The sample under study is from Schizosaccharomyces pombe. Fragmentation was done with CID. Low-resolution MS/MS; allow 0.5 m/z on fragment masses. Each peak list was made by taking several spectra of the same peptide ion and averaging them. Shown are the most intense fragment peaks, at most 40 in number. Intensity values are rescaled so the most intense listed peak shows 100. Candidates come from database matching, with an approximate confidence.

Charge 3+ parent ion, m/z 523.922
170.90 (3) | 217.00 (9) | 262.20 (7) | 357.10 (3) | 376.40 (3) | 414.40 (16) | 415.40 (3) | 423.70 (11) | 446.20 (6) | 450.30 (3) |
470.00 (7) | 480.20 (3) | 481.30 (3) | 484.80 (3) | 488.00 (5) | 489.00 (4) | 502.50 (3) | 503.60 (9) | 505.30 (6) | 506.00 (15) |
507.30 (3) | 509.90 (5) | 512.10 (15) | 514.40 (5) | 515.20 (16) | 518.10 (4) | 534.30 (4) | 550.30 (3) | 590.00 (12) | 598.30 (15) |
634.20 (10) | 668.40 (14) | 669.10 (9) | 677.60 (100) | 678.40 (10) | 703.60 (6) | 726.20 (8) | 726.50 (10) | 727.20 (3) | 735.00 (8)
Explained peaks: 726.50 = y6; 470.00 = y8++; 534.30 = y9++; 598.30 = y10++; 634.20 = y11++; 677.60 = y12++; 735.00 = y13++; 217.00 = b2; 668.40 = y12-H2O++
Match: TDSAQEIVNQHAEK
Estimated confidence: high
Other contenders: n/a
PTMs: none; Molecular formula: C64H104N20O26; Theoretical neutral mass: 1568.7431 Da; Explained intensity: 46%; Protein: Uncharacterized oxidoreductase C663.08c (SPCC663.08c, Q7Z9I3); Position in protein: 193-206; Taxon: Schizosaccharomyces pombe; Residues whose order the peaks leave open: I7-V8, N9-K14